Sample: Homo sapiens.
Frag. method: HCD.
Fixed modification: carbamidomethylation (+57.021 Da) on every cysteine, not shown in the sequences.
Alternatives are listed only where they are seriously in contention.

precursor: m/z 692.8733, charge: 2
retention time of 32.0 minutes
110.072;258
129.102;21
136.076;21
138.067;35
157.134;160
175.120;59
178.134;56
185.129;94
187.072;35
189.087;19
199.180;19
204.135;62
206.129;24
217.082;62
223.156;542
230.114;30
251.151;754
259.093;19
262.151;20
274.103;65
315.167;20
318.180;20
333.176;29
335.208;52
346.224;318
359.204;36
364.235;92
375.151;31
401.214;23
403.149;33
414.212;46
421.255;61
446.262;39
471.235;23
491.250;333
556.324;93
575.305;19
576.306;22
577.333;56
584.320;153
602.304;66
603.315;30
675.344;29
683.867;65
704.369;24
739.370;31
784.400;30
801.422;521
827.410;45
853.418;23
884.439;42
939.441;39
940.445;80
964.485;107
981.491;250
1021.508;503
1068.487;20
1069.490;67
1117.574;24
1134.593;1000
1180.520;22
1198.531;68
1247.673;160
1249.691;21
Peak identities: 110.07 [immonium H] | 136.08 [immonium Y] | 175.12 [y1] | 223.16 [a2] | 230.11 [internal-TQ] | 251.15 [b2] | 262.15 [y2] | 346.22 [b3-H2O] | 364.24 [b3] | 401.21 [y7^2] | 421.26 [b4] | 556.32 [a5] | 584.32 [b5] | 683.87 [precursor-H2O^2] | 704.37 [y6] | 784.40 [y7-NH3] | 801.42 [y7] | 964.49 [y8] | 1021.51 [y9] | 1117.57 [y10-NH3] | 1134.59 [y10] | 1247.67 [y11]
Call: HLLGYPTQNVSR (confidence 99%)
Theoretical neutral mass: 1383.7259 Da
Explained intensity: 68%
Observed mass: 1383.732 Da
Residues whose order the peaks leave open: T7-V10